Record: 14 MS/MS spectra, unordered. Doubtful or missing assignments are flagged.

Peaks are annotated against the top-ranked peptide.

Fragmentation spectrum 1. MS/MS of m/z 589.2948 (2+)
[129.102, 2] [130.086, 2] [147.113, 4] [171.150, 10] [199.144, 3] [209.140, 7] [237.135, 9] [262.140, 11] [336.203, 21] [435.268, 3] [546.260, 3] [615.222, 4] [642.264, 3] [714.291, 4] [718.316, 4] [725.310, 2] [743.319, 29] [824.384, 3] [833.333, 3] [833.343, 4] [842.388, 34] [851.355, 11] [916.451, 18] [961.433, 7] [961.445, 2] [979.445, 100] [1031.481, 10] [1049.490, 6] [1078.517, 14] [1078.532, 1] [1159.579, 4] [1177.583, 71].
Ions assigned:
y1	147.113
y2	262.140
y7	743.319
y8	842.388
y9	979.445
y10	1078.517
b2	199.144
b3	336.203
b4	435.268
b9	916.451
b10	1031.481
y1-18	129.102
y1-17	130.086
y7-18	725.310
y8-18	824.384
y9-18	961.433
a2	171.150
precursor	1177.583
int VH-28	209.140
int VH	237.135
Assignment: VVHVTAATDDK with a sodium ion in place of a proton (+21.982 Da) (unlocalised) [0.90]
Precursor neutral mass: 1176.575 Da

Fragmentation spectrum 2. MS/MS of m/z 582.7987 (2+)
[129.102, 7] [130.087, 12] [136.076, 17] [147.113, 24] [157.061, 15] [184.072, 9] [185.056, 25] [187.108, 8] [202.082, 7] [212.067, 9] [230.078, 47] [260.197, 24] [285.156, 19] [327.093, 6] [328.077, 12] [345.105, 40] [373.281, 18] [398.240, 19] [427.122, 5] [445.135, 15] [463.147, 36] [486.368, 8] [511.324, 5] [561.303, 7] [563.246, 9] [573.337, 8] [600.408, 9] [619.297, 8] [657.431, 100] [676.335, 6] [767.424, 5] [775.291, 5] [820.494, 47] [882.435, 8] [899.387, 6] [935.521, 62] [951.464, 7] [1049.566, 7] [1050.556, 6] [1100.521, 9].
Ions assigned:
y1	147.113
y2	260.197
y3	373.281
y4	486.368
y5	600.408
y6	657.431
y7	820.494
y8	935.521
y9	1050.556
b2	230.078
b3	345.105
y1-18	129.102
y1-17	130.087
b2-18	212.067
b3-18	327.093
b3-17	328.077
b7-17	775.291
a2	202.082
int GNL	285.156
int GNLL	398.240
immonium Y	136.076
Assignment: NN[+0.9840]DYGNLLIK [0.50]; alternatively N[+0.9840]NDYGNLLIK [0.50]
Too few site-determining ions to place the modification firmly.
Precursor neutral mass: 1163.583 Da

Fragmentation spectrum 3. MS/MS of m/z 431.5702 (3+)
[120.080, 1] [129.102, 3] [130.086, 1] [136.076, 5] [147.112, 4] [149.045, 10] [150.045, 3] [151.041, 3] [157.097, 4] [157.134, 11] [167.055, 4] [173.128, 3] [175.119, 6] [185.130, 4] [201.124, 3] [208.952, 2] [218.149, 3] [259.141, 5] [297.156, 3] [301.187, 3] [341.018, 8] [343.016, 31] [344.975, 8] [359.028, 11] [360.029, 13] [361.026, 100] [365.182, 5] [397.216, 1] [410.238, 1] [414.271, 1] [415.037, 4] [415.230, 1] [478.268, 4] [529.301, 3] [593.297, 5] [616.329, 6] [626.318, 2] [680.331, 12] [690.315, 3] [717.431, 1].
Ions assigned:
y1	147.112
y2	218.149
y3	365.182
y4	478.268
y5	593.297
y5^2+	297.156
y6	680.331
y7^2+	397.216
b2	185.130
y1-18	129.102
y1-17	130.086
y2-17	201.124
y3-64	301.187
y4-64	414.271
y5-64	529.301
y6-64	616.329
a2	157.134
Assignment: AIVGASLSDIM[+15.9949]AK with an M+1 precursor [0.99]
Formula: C55H98N14O19S
Share of listed intensity explained: 24%
Cleavages seen: 8 of 12
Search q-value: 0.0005
Precursor neutral mass: 1291.689 Da (M+1 peak)
Order taken from the database: A1-I2, V3-S6

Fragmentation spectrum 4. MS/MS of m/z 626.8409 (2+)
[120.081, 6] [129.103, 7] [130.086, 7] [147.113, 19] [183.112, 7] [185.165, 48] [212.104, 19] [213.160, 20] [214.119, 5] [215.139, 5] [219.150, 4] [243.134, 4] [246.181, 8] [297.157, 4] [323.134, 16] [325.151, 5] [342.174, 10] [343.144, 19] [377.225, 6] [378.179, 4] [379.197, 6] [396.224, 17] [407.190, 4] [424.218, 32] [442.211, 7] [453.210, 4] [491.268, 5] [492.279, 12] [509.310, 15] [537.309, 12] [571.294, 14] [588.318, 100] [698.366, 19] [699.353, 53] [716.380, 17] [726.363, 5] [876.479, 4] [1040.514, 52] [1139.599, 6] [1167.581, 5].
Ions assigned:
y1	147.113
y2	246.181
y3	377.225
y4	491.268
y5	588.318
y6	716.380
y9	1040.514
y10	1139.599
b2	213.160
b4	424.218
b5	537.309
y1-18	129.103
y1-17	130.086
y5-17	571.294
y6-17	699.353
b4-17	407.190
a2	185.165
a4	396.224
a5	509.310
int PN	212.104
int N[-17.0265]NI	325.151
int PNM	343.144
int PNMV	442.211
int N[-17.0265]NIQ	453.210
Assignment: LVN[-17.0265]NIQPNMVK [0.35]; alternatively LVNN[-17.0265]IQPNMVK [0.35]
Too few site-determining ions to place the modification firmly.
Precursor neutral mass: 1251.667 Da

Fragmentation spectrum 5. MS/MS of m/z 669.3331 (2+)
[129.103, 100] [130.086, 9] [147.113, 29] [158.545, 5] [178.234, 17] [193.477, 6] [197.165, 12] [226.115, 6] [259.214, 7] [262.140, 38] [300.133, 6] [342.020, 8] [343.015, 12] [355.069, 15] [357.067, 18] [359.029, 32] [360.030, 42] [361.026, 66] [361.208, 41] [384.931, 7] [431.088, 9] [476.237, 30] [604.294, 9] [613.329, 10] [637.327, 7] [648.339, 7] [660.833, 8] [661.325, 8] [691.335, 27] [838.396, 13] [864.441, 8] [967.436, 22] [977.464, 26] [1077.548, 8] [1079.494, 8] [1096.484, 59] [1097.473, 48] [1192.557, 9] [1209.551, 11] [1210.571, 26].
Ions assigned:
y1	147.113
y2	262.140
y3	361.208
y4	476.237
y6	604.294
y7	691.335
y8	838.396
y9	967.436
y10	1096.484
y11	1209.551
b9	977.464
y1-18	129.103
y1-17	130.086
y11-17	1192.557
Assignment: KIEEFSGAN[+0.9840]VDK [0.99]
Formula: C58H92N14O22
Error: +0.4 ppm
Share of listed intensity explained: 51%
Cleavages seen: 10 of 11
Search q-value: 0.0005
Precursor neutral mass: 1336.652 Da
Order taken from the database: G7-A8

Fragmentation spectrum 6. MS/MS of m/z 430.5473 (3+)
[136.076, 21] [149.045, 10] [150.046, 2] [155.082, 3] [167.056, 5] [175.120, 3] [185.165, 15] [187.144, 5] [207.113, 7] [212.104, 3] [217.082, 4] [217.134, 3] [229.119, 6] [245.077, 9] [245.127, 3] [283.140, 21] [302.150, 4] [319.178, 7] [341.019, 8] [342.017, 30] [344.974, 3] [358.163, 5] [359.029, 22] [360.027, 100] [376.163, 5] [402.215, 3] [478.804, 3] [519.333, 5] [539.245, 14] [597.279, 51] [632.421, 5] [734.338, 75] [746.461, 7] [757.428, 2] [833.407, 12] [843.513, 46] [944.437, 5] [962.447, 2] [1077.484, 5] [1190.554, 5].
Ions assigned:
y1	175.120
y4	597.279
y5	734.338
y6	833.407
y7	962.447
y8	1077.484
y8^2+	539.245
y9	1190.554
y2-17	376.163
y7-18	944.437
a2	185.165
int IDE	358.163
Assignment: VIDEVHGFW[+31.9898]R [0.90]
Formula: C59H84N16O17
Error: +0.0 ppm
Share of listed intensity explained: 36%
Cleavages seen: 7 of 9
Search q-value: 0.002
Precursor neutral mass: 1288.620 Da
Order taken from the database: G7-W9

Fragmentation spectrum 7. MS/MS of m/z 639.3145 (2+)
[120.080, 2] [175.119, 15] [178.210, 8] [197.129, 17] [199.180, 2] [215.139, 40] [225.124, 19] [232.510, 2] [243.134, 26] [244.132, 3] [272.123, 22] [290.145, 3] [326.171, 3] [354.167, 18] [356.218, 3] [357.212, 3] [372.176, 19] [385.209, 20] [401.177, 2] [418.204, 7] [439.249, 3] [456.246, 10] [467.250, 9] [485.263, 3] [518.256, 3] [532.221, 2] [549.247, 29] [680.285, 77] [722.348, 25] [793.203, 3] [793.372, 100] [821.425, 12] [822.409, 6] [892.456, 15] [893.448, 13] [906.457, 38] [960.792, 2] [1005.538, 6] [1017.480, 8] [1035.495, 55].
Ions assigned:
y1	175.119
y2	290.145
y3	418.204
y4	549.247
y5	680.285
y6	793.372
y7	906.457
y8	1035.495
y8^2+	518.256
b2	243.134
b3	372.176
b4	485.263
y3-17	401.177
y4-17	532.221
y8-18	1017.480
b2-18	225.124
b3-18	354.167
b4-18	467.250
a2	215.139
int LEI	356.218
Assignment: ELEILMMQN[+0.9840]R [0.99]
Formula: C53H92N14O18S2
Error: -0.9 ppm
Share of listed intensity explained: 73%
Cleavages seen: 8 of 9
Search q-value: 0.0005
Precursor neutral mass: 1276.614 Da
Order taken from the database: E1-L2

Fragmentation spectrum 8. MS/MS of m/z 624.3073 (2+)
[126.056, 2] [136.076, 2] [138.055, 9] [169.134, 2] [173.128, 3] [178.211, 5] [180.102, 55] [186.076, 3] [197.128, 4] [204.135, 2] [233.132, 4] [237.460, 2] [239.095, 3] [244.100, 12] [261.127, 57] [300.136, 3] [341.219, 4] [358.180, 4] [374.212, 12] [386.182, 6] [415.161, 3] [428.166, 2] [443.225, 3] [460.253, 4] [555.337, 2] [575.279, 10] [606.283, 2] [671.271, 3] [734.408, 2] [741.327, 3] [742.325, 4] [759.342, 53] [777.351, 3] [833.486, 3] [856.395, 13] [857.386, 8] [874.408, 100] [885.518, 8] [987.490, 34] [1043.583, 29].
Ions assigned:
y2	204.135
y4	460.253
y5	575.279
y6	777.351
y7	874.408
y8	987.490
b2	261.127
b3	374.212
y4-17	443.225
y6-18	759.342
y7-18	856.395
y7-17	857.386
b2-64	197.128
a2	233.132
int PW[+15.9949]	300.136
int M[+15.9949]LP	358.180
int PW[+15.9949]D	415.161
Assignment: IM[+15.9949]LPW[+15.9949]DQQGK [0.75]
Precursor neutral mass: 1246.600 Da

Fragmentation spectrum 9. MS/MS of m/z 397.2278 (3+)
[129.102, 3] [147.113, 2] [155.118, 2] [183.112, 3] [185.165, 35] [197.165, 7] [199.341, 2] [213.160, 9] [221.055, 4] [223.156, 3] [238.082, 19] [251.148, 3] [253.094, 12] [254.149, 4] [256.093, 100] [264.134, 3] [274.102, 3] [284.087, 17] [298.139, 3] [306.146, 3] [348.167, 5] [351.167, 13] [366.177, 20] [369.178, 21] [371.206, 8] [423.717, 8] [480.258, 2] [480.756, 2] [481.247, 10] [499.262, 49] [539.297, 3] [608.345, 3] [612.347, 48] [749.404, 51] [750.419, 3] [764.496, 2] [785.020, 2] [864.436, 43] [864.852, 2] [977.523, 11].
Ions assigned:
y3	371.206
y4	499.262
y5	612.347
y6	749.404
y7	864.436
y8	977.523
b2	213.160
y7-18^2+	423.717
y8-18^2+	480.258
y8-17^2+	480.756
a2	185.165
int HI-28	223.156
int HI	251.148
int DH	253.094
int IDH	366.177
Assignment: LVIDHIQVN[-17.0265]R [0.65]; alternatively LVIDHIQ[-17.0265]VNR [0.05]
Too few site-determining ions to place the modification firmly.
Precursor neutral mass: 1188.662 Da

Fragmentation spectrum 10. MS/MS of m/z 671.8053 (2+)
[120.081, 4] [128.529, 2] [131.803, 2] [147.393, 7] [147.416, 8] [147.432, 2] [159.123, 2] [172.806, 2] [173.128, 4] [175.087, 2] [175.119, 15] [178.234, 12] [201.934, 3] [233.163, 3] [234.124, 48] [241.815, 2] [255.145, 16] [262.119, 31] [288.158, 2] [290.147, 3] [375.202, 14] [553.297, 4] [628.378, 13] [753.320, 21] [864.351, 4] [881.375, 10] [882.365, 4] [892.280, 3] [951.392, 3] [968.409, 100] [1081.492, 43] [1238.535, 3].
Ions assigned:
y1	175.119
y2	290.147
y6	753.320
y7	881.375
y8	968.409
y9	1081.492
b2	262.119
b3	375.202
y7-17	864.351
a2	234.124
immonium F	120.081
Assignment: NFISQGNYEN[+0.9840]R [0.98]
Formula: C57H83N17O21
Error: +0.8 ppm
Share of listed intensity explained: 75%
Cleavages seen: 6 of 10
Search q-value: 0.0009
Precursor neutral mass: 1341.596 Da
Order taken from the database: N1-F2, G6-E9

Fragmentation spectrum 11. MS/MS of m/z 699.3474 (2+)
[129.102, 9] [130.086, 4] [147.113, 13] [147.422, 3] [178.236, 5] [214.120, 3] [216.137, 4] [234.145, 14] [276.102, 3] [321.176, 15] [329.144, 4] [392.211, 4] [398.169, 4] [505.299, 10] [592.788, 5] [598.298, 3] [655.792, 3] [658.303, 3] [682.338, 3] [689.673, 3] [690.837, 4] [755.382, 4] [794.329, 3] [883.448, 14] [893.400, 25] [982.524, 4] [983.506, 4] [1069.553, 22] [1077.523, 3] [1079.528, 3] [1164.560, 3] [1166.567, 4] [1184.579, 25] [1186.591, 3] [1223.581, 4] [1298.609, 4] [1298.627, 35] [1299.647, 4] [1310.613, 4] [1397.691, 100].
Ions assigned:
y1	147.113
y2	234.145
y3	321.176
y4	392.211
y5	505.299
y7	755.382
y8	883.448
y9	982.524
y10	1069.553
y11	1184.579
y11^2+	592.788
y12	1298.627
b2	214.120
b3	329.144
b8	893.400
b10	1077.523
b11	1164.560
y1-18	129.102
y1-17	130.086
y2-18	216.137
y11-18	1166.567
b4-18	398.169
precursor-17^2+	690.837
precursor	1397.691
Assignment: VNDSVQLDIASSK with a sodium ion in place of a proton (+21.982 Da); the site is not settled [0.90]
Precursor neutral mass: 1396.680 Da

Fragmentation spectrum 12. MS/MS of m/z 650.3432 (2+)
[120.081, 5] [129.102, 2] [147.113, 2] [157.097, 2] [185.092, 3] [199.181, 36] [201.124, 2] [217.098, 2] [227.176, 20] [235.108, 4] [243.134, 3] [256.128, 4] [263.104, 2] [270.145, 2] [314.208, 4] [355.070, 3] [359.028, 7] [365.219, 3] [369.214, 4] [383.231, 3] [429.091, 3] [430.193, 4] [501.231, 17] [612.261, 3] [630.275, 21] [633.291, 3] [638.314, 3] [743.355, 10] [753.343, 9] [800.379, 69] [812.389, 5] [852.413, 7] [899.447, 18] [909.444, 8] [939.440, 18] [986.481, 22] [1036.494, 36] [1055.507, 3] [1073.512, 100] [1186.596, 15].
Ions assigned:
y1	147.113
y4	430.193
y5	501.231
y6	630.275
y7	743.355
y8	800.379
y9	899.447
y10	986.481
y11	1073.512
y12	1186.596
b2	227.176
b3	314.208
y1-18	129.102
y6-18	612.261
y11-18	1055.507
b4-18	383.231
a2	199.181
int VG	157.097
int LS	201.124
int IE	243.134
Assignment: ILSSVGIEAD[-18.0106]GEK [0.65]; alternatively ILSSVGIEADGE[-18.0106]K [0.20]
Too few site-determining ions to place the modification firmly.
Precursor neutral mass: 1298.672 Da

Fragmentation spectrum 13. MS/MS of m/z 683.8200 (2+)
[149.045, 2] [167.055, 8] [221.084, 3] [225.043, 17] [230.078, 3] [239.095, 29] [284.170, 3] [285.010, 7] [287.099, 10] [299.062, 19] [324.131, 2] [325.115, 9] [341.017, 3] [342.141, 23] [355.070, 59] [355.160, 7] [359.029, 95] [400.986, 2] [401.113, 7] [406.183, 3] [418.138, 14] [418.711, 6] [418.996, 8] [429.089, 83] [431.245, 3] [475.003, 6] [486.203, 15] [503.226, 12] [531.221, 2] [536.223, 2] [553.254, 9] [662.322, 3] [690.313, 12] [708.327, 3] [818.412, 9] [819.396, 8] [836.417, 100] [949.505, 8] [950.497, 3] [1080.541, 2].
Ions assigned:
y2	284.170
y3	431.245
y7	836.417
y7^2+	418.711
y8	949.505
y9	1080.541
b3	287.099
b4	418.138
b5	531.221
y7-17	819.396
b4-17	401.113
a5	503.226
int PNGH	406.183
int PNGHF	553.254
int PNGHFH	690.313
Assignment: GN[+0.9840]NMIPNGHFHK [0.65]; alternatively GNN[+0.9840]MIPNGHFHK [0.15]
Too few site-determining ions to place the modification firmly.
Precursor neutral mass: 1365.625 Da

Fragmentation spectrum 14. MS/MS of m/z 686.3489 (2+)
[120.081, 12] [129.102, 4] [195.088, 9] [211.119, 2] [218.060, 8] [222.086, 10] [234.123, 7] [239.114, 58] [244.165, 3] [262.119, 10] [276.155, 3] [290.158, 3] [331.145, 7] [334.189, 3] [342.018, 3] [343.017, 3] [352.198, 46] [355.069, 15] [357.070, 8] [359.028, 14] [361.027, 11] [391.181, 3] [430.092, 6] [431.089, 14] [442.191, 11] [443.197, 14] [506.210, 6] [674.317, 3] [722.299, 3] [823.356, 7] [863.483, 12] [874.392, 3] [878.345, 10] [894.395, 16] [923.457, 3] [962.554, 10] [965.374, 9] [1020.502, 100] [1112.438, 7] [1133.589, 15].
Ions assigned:
y2	276.155
y8	923.457
y9	1020.502
y10	1133.589
b2	239.114
b3	352.198
y1-18	129.102
b3-18	334.189
a2	211.119
int PGYIQN[+0.9840]	674.317
Assignment: THLPGYIQN[+0.9840]AEK [0.50]; alternatively THLPGYIQ[+0.9840]NAEK [0.25]
Too few site-determining ions to place the modification firmly.
Precursor neutral mass: 1370.683 Da

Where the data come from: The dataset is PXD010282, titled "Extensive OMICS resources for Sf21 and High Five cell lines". Species listed for the study: Spodoptera frugiperda and Trichoplusia ni. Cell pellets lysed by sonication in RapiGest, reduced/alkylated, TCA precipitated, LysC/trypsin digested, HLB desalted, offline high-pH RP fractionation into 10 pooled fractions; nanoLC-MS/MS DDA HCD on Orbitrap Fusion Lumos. Enzymatic digestion was performed using trypsin. Note that fragments of known charge are reported as if singly charged.